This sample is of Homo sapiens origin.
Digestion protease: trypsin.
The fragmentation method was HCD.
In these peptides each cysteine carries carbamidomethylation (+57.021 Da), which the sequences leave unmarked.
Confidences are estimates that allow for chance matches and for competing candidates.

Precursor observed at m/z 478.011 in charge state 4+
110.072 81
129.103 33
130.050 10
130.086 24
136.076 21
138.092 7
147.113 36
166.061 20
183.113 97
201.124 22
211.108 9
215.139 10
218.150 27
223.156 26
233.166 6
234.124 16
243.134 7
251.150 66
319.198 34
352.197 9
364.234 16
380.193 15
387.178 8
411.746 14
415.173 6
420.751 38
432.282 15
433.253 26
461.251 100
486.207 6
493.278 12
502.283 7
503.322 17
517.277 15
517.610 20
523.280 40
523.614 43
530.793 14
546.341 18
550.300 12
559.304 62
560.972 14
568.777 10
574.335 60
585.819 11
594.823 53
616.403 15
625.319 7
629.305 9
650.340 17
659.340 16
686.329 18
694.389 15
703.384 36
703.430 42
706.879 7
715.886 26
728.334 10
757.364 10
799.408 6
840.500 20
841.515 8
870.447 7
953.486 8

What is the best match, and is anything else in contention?
#1 EVIHLEAGGYHSLALTAK (confidence 99%)

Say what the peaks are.
110.072 immonium H, 129.103 y1-H2O, 130.086 y1-NH3, 136.076 immonium Y, 147.113 y1, 201.124 a2, 211.108 b2-H2O, 215.139 internal LT, 218.150 y2, 223.156 internal IH-CO, 243.134 internal LE, 251.150 internal IH, 319.198 y3, 352.197 b6-H2O++, 364.234 internal IHL, 380.193 internal HLE, 411.746 y8-H2O++, 415.173 internal GGYH, 420.751 y8++, 432.282 y4, 461.251 b4-H2O, 493.278 y9-H2O++, 502.283 y9++, 503.322 y5, 523.280 y15+++, 523.614 y15+++ isotope, 530.793 y10++, 550.300 y11-H2O++, 559.304 y11++, 560.972 y16+++, 574.335 b5-H2O, 585.819 y12-H2O++, 594.823 y12++, 616.403 y6, 650.340 y13-H2O++, 659.340 y13++, 703.384 b6-H2O, 703.430 y7, 706.879 y14-H2O++, 715.886 y14++, 840.500 y8

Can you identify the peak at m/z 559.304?
The peak at m/z 559.304 is assigned to y11++, which represents the last 11 residues (GGYHSLALTAK), charge 2+.